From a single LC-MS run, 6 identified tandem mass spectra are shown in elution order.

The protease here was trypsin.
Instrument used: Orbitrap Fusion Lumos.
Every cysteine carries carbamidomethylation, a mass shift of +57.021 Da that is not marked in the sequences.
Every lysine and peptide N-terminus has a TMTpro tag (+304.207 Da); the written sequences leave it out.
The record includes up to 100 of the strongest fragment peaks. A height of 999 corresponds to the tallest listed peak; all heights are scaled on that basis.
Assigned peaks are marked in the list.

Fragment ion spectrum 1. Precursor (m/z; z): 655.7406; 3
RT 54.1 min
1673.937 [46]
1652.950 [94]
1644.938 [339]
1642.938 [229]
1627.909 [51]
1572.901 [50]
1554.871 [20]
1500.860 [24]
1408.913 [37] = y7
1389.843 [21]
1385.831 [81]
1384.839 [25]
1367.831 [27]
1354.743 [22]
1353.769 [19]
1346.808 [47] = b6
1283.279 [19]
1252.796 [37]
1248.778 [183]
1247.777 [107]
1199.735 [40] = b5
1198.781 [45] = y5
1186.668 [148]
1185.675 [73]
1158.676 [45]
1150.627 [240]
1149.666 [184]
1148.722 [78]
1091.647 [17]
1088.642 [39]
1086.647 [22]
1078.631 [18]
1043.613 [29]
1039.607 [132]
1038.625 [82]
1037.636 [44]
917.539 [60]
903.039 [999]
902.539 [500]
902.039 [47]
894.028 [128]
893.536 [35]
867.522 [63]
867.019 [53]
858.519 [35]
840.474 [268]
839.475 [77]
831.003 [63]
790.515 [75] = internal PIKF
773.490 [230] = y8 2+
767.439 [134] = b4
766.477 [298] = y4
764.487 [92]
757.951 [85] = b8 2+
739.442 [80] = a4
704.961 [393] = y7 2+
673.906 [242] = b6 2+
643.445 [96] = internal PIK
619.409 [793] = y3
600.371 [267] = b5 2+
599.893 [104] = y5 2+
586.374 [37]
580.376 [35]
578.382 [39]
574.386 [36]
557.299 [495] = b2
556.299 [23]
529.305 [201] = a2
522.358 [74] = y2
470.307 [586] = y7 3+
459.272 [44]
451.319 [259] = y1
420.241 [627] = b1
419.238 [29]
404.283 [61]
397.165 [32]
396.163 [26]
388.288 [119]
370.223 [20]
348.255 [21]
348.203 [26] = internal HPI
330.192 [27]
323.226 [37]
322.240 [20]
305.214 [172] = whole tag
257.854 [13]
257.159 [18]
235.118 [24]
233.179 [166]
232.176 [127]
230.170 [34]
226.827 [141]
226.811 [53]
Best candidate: DHPIKFPAK
Posterior probability: 0.95
Lower-ranked matches: none in contention
Calculated monoisotopic mass: 1964.2029 Da; Error: -1.5 ppm; Intensity explained: 47%; Bonds covered: 7 of 8; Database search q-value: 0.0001; Observed mass: 1964.200 Da

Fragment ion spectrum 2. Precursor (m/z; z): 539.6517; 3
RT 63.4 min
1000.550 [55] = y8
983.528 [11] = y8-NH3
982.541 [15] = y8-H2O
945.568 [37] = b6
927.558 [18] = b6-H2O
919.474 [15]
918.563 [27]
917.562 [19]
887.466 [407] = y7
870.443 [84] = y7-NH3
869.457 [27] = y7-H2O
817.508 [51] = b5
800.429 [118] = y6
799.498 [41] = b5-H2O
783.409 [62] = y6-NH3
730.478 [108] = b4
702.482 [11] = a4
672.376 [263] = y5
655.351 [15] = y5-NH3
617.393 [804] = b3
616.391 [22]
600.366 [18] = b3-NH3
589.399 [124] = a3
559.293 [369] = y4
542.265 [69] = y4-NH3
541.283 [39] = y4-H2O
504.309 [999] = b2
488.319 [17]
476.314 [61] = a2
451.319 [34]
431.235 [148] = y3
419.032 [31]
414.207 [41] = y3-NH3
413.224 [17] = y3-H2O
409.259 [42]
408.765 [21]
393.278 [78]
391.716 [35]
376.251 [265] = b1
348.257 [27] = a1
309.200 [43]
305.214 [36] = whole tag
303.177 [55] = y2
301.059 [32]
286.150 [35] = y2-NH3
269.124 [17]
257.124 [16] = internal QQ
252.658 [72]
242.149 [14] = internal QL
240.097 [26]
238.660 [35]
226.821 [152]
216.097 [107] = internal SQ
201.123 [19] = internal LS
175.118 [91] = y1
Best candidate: AQLLSQIQQQR
Posterior probability: 0.99
Lower-ranked matches: none in contention
Calculated monoisotopic mass: 1615.9330 Da; Error: +0.1 ppm; Intensity explained: 87%; Bonds covered: 10 of 10; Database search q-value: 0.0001; Observed mass: 1615.933 Da

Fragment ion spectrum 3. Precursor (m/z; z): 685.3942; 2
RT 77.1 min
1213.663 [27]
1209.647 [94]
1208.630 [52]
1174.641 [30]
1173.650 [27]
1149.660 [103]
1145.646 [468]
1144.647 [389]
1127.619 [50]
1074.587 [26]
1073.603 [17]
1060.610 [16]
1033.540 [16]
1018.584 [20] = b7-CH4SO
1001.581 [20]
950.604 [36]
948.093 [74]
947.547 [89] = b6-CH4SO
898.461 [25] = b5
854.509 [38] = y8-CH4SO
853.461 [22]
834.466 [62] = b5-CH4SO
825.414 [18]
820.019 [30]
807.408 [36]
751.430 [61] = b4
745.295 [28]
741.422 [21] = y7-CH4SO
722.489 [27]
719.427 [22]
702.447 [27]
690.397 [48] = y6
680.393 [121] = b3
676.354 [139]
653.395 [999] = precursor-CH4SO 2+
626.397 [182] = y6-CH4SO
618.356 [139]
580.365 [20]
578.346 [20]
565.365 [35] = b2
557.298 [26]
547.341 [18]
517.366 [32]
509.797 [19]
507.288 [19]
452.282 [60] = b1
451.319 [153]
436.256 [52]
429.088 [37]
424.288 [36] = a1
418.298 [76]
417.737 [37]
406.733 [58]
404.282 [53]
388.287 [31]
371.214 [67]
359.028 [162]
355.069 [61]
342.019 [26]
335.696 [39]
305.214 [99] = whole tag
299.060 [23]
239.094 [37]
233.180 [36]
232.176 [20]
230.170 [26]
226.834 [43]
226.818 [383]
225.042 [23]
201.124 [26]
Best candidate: FIDAM[+15.9949]LAIR
Posterior probability: 0.90
Lower-ranked matches: none in contention
Calculated monoisotopic mass: 1368.7760 Da; Error: -1.6 ppm; Intensity explained: 35%; Bonds covered: 5 of 8; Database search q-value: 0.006; Observed mass: 1368.774 Da

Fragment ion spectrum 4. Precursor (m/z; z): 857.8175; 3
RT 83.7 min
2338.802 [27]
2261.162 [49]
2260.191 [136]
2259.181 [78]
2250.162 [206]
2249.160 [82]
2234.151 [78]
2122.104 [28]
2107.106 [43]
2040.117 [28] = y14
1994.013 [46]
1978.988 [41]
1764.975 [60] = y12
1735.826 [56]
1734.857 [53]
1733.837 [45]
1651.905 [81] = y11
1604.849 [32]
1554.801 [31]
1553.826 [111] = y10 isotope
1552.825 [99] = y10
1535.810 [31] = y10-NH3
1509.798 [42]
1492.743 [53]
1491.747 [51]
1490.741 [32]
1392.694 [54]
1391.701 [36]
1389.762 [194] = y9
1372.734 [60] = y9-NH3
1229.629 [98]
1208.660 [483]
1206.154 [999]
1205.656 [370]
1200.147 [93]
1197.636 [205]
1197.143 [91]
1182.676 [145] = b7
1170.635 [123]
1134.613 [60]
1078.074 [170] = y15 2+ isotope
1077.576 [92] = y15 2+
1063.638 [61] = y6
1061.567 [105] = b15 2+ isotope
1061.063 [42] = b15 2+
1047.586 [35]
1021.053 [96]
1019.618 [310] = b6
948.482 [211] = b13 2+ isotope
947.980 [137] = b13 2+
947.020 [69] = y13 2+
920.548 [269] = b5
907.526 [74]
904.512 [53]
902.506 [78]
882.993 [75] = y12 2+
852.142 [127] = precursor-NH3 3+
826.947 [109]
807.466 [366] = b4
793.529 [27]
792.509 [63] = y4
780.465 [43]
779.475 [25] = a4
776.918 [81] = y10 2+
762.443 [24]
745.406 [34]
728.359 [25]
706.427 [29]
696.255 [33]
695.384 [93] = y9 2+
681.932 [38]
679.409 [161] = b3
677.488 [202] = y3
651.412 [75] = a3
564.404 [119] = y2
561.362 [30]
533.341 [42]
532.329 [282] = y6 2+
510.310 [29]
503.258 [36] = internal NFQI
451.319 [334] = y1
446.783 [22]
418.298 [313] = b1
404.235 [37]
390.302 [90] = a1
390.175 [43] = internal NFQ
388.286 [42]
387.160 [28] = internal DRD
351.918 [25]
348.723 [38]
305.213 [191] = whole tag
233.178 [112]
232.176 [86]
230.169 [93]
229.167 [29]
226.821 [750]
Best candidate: LNFQIVYPNDRDDLLK
Posterior probability: 0.99
Lower-ranked matches: none in contention
Calculated monoisotopic mass: 2570.4354 Da; Error: -1.8 ppm; Intensity explained: 46%; Bonds covered: 12 of 15; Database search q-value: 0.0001; Observed mass: 2570.431 Da

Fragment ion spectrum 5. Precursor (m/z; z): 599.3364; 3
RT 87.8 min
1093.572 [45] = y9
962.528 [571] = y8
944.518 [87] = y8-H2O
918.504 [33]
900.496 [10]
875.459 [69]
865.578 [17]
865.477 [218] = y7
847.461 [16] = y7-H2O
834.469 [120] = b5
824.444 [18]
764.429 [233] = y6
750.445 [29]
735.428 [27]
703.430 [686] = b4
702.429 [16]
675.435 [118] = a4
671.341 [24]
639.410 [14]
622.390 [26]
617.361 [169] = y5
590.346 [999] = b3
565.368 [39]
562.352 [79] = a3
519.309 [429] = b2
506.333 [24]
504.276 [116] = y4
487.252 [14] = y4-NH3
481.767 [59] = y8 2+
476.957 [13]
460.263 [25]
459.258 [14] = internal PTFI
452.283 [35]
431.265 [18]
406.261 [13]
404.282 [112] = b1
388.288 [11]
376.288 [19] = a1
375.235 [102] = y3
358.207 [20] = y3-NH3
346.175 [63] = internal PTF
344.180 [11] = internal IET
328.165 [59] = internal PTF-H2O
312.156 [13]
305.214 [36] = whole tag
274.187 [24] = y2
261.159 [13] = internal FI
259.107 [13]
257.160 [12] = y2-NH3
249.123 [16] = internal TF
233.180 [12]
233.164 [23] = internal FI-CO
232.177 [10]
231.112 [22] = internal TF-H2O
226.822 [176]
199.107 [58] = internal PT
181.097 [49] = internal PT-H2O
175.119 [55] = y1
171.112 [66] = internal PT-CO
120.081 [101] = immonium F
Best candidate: VDAIMPTFIETVR
Posterior probability: 0.99
Lower-ranked matches: none in contention
Calculated monoisotopic mass: 1794.9874 Da; Error: -0.0 ppm; Intensity explained: 88%; Bonds covered: 12 of 12; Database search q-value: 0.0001; Observed mass: 1794.987 Da

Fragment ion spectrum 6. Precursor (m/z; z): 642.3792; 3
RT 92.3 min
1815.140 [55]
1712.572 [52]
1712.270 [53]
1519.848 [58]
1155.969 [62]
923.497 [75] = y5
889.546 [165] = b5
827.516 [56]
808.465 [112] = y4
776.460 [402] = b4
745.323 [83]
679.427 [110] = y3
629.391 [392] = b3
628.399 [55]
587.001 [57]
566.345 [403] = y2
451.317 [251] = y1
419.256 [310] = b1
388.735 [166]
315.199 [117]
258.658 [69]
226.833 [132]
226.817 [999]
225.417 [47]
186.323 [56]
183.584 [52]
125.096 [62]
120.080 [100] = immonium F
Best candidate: NPLFLLDEIDK
Posterior probability: 0.99
Lower-ranked matches: none in contention
Calculated monoisotopic mass: 1924.1167 Da; Error: -0.5 ppm; Intensity explained: 51%; Bonds covered: 9 of 10; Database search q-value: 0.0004; Observed mass: 1924.116 Da